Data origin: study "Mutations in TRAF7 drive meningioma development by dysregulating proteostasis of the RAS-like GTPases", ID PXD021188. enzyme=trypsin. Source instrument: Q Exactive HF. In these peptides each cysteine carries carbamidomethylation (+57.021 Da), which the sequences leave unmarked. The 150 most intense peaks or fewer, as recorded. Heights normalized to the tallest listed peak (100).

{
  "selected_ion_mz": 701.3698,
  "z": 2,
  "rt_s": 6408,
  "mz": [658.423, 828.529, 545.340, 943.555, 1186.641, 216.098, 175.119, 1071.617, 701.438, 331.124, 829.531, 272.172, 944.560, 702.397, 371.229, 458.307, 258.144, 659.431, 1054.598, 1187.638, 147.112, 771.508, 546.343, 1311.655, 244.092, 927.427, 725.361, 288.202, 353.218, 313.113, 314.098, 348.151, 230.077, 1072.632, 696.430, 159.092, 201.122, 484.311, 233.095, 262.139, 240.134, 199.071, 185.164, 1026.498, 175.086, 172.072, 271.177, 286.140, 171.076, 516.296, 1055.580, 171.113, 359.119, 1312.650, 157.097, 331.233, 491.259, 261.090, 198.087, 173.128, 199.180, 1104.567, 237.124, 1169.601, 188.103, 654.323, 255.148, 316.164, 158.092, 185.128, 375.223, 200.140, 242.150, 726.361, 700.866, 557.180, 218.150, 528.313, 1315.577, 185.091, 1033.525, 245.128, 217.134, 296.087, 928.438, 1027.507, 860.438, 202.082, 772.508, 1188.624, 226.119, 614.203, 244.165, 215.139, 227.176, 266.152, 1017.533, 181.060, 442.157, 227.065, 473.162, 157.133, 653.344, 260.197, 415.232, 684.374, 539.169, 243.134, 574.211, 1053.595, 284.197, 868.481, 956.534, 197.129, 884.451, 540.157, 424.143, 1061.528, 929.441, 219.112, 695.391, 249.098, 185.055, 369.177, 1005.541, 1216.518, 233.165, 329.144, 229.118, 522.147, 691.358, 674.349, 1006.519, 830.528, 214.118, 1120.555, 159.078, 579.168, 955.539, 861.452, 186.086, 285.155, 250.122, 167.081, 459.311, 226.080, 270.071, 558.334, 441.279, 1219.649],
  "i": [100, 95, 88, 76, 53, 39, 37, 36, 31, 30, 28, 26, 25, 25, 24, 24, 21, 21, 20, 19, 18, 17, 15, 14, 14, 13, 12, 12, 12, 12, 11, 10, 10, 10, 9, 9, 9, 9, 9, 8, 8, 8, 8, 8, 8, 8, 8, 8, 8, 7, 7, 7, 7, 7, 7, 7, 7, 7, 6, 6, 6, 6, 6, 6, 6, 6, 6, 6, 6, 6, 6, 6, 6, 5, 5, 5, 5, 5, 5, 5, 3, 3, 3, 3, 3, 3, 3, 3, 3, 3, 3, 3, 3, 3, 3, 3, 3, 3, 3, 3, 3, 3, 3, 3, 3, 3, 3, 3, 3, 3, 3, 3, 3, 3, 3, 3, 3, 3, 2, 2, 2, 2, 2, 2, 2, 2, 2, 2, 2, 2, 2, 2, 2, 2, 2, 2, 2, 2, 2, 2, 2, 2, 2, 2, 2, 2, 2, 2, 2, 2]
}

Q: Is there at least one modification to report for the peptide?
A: No, none.

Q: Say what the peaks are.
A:
| m/z | ion |
|---|---|
| 175.12 | y1+ +R |
| 288.20 | y2+ +L |
| 458.31 | y4+ +GI |
| 545.34 | y5+ +S |
| 658.42 | y6+ +I |
| 771.51 | y7+ +L |
| 828.53 | y8+ +G |
| 943.56 | y9+ +D |
| 1071.62 | y10+ +Q |
| 1186.64 | y11+ +D |
| 216.10 | b2+ +TN |
| 331.12 | b3+ +D |
| 574.21 | b5+ +QD |
| 158.09 | y1-NH3+ |
| 271.18 | y2-NH3+ |
| 441.28 | y4-NH3+ |
| 528.31 | y5-NH3+ |
| 1053.60 | y10-H2O+ |
| 198.09 | b2-H2O+ |
| 199.07 | b2-NH3+ |
| 313.11 | b3-H2O+ |
| 314.10 | b3-NH3+ |
| 442.16 | b4-NH3+ |
| 557.18 | b5-NH3+ |
| 614.20 | b6-NH3+ |
| 188.10 | a2+ |
| 171.11 | int. GL |
| 173.13 | int. IS-CO |
| 199.18 | int. LI-CO |
| 201.12 | int. IS |
| 202.08 | int. ND-CO |
| 227.18 | int. LI |
| 230.08 | int. ND |
| 240.13 | int. ISG-H2O |
| 244.09 | int. DQ |
| 258.14 | int. ISG |
| 284.20 | int. GLI |
| 286.14 | int. DGL |
| 359.12 | int. DQD |
| 371.23 | int. GLIS |
| 473.16 | int. NDQD |
| 459.31 | y4+ isotope |
| 546.34 | y5+ isotope |
| 659.43 | y6+ isotope |
| 772.51 | y7+ isotope |
| 829.53 | y8+ isotope |
| 830.53 | y8+ 2nd isotope |
| 944.56 | y9+ isotope |
| 1187.64 | y11+ isotope |

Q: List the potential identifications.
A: TNDQDGLISGILR
Confidence: confident, 99%

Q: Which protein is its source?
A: TBC1 domain family member 15 (TBC1D15, Q8TC07), residues 27 to 39.

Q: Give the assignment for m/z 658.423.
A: The m/z 658.423 peak is y6+, meaning the last 6 residues (ISGILR), charge 1+.